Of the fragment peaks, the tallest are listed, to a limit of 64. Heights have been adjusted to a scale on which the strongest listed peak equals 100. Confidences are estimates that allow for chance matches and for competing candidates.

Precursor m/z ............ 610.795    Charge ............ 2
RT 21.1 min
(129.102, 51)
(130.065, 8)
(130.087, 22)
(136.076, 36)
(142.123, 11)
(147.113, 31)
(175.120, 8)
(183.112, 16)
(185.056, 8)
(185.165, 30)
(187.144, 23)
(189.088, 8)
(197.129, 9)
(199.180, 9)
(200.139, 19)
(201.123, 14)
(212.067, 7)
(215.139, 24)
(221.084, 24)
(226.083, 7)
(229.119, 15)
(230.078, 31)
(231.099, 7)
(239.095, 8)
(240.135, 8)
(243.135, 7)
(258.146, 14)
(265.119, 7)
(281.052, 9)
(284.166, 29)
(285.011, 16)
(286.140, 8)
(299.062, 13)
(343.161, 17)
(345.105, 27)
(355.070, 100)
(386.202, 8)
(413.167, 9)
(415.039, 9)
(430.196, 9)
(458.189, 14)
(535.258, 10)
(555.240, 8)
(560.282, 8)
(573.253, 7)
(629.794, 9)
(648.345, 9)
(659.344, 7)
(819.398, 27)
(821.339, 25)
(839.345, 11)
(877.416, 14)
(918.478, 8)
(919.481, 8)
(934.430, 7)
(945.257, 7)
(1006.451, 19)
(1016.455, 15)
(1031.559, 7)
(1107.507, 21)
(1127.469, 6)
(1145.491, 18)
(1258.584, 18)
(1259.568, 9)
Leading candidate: ITENDLMEQK
Probability: 99%
Calculated mass: 1219.5755 Da | Intensity explained: 29% | Bond coverage: 6 of 9 | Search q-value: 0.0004 | Residues whose order the peaks leave open: N4-D5, M7-Q9
Identified fragments:
m/z 129.102: y1-H2O+
m/z 130.087: y1-NH3+
m/z 147.113: y1+
m/z 187.144: a2+
m/z 197.129: b2-H2O+
m/z 215.139: b2+
m/z 258.146: y2-NH3+
m/z 343.161: internal-NDL
m/z 386.202: y3-H2O+
m/z 430.196: y7-H2O++
m/z 535.258: y4+
m/z 555.240: b5-H2O+
m/z 573.253: b5+
m/z 648.345: y5+
m/z 877.416: y7+
m/z 1006.451: y8+
m/z 1107.507: y9+

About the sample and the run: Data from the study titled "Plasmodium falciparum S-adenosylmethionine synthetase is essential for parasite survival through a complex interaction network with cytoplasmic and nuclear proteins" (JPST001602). Sample conditions: organism: Plasmodium falciparum; strain: NF54; extract: streptavidin pull-down of biotinylated proteins; method: nanoLC-MS/MS Orbitrap Exploris 480 DDA positive mode. Proteins were digested with trypsin. Which fragmentation method? HCD.